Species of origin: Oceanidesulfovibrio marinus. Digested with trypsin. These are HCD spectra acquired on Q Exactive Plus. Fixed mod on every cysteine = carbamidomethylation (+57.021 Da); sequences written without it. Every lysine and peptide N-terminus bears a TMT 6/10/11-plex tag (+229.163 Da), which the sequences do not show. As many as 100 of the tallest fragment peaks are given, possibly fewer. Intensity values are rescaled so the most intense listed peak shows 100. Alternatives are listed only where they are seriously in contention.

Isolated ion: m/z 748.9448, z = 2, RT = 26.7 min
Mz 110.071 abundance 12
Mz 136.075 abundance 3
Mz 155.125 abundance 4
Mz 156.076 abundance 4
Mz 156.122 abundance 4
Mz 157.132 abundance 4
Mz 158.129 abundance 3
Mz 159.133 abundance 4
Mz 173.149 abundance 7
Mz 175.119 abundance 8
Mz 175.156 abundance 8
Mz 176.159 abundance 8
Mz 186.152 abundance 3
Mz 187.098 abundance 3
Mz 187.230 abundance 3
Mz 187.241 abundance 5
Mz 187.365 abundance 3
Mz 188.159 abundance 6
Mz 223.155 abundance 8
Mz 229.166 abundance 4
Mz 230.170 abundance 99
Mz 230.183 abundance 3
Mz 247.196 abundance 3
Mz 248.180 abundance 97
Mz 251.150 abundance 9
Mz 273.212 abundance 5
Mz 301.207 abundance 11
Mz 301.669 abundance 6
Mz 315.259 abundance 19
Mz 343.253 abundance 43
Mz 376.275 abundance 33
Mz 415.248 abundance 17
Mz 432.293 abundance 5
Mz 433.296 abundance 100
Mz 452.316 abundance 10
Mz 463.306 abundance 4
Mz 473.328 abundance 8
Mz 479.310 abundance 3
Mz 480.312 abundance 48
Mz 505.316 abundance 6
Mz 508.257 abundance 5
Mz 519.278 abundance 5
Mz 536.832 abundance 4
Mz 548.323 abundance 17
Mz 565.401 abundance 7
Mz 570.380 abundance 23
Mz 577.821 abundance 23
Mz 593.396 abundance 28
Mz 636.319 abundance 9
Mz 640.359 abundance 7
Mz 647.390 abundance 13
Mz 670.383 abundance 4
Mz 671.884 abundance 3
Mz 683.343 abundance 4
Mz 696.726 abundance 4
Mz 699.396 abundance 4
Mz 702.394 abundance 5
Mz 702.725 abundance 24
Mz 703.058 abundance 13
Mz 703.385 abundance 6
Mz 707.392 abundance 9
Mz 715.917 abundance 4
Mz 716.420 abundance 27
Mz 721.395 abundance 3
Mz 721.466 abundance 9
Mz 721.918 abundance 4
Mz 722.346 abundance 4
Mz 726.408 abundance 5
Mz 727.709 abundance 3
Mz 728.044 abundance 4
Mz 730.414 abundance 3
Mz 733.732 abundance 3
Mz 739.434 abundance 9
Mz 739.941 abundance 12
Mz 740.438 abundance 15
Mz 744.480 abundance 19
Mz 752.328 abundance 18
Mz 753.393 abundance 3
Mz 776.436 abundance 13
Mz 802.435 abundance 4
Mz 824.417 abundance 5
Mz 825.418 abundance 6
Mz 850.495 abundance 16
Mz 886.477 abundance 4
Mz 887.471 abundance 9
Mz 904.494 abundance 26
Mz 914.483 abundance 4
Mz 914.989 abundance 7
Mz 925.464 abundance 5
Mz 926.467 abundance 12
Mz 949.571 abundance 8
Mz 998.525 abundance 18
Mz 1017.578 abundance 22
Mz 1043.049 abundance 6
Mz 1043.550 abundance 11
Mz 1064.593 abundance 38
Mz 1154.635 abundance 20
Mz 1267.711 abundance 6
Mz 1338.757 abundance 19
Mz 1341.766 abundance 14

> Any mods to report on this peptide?
No, none.

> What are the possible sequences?
LHIQEVDGK [very strong]

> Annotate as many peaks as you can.
110.071 imm. H
223.155 internal HI-CO
230.170 cleaved tag
251.150 internal HI
315.259 a1
343.253 b1
376.275 y1
433.296 y2
452.316 a2
480.312 b2
548.323 y3
565.401 a3
577.821 y8++
593.396 b3
647.390 y4
739.941 precursor-H2O++
740.438 precursor-NH3++
776.436 y5
850.495 b5
886.477 y6-H2O
887.471 y6-NH3
904.494 y6
949.571 b6
1017.578 y7
1064.593 b7
1154.635 y8

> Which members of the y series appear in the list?
y1, y2, y3, y4, y5, y6, y7 and y8.

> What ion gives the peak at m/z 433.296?
m/z 433.296 = y2; the last 2 residues (GK), charge 1+.

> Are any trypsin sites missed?
Missed sites: 0.